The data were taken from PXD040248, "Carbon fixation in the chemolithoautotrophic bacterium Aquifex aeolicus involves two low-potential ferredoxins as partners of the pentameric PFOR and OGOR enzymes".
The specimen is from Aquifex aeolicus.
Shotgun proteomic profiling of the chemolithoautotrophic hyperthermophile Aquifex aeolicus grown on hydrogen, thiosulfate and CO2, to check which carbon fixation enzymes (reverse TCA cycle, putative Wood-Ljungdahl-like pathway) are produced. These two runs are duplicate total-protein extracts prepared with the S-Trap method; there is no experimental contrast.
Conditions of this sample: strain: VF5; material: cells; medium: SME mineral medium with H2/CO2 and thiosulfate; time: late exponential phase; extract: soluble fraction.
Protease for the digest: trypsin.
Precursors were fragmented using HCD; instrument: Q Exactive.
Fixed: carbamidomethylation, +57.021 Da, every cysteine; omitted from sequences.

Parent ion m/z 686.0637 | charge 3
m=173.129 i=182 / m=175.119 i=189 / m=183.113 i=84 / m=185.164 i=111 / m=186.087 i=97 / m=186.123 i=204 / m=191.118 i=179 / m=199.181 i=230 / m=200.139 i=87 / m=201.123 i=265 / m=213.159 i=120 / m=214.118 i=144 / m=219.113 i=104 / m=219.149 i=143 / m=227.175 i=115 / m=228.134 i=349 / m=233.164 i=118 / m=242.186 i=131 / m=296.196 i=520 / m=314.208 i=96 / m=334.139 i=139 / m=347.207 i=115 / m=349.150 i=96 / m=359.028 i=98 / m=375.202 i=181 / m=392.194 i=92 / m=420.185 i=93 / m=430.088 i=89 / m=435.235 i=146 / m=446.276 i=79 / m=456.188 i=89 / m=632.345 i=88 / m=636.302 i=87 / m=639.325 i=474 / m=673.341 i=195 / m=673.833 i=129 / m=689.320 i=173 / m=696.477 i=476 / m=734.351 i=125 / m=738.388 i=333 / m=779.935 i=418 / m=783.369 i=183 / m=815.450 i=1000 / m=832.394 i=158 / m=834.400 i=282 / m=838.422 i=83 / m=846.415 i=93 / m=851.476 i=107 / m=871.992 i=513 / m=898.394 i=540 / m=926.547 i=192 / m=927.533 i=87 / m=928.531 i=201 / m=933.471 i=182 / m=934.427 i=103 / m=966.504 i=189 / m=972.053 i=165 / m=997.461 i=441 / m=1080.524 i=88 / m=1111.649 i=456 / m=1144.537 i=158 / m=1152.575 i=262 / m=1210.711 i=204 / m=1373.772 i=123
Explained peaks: 173.13 a2 | 175.12 y1 | 183.11 b2-H2O | 201.12 b2 | 296.20 b3-H2O | 314.21 b3 | 349.15 internal GQY | 420.19 internal AGQY | 696.48 y6 | 779.94 y14++ | 815.45 y15++ | 871.99 y16++ | 927.53 b9-H2O | 928.53 y17++ | 972.05 y18++ | 1111.65 y10 | 1210.71 y11 | 1373.77 y12
Sequence: LSLIAGQYVGKDDPVLIVR
Confidence in the match: firm
Could also be: none
Mass error: -1.7 ppm | Matched intensity: 40% | Cleavages seen: 10 of 18 | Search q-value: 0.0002 | Source protein: Fructose-1,6-bisphosphate aldolase/phosphatase (fbp, O67659) | Protein positions: 221-239 | Protein's organism: Aquifex aeolicus | Precursor neutral mass: 2055.169 Da | Residues whose order the peaks leave open: G6-Q7, G10-D13, P14-V18